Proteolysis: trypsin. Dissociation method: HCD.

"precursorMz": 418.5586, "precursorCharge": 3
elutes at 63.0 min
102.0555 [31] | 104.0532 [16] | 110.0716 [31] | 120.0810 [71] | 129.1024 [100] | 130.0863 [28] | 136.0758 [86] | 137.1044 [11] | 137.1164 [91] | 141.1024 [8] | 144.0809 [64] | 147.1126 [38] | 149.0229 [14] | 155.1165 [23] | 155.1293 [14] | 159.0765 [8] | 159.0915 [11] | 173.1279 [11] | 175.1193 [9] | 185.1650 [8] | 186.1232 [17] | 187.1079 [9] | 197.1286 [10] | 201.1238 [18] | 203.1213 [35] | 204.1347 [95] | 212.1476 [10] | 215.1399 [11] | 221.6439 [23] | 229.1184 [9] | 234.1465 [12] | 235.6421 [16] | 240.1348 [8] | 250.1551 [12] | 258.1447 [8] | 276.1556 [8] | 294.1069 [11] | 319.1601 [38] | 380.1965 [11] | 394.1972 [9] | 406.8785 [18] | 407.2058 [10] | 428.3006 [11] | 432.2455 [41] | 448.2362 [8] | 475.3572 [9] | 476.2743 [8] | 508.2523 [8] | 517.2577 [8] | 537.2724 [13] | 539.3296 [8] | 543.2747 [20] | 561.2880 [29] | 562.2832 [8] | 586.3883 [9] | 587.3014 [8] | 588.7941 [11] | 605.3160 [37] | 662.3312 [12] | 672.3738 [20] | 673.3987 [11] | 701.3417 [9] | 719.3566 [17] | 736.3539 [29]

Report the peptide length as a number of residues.
The peptide is 11 residues long.

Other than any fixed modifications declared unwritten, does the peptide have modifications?
Yes, this peptide carries deamidation on N9.

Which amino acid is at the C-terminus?
Residue: lysine (K).

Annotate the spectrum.
b2++ at 129.1024; y2 at 204.1347; imm. F at 120.0810; y4 at 432.2455; y1 at 147.1126; y3 at 319.1601; imm. E at 102.0555; y5 at 561.2880; y1-NH3 at 130.0863; y5-H2O at 543.2747; y7 at 719.3566; y2-H2O at 186.1232; imm. M at 104.0532; y6 at 662.3312; y2-NH3 at 187.1079; y7-H2O at 701.3417; b9-NH3++ at 517.2577

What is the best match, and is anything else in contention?
KKFMGTELN[Deamidated]GK (confidence 99%)

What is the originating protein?
D-3-phosphoglycerate dehydrogenase (PHGDH, O43175), residues 136 to 146.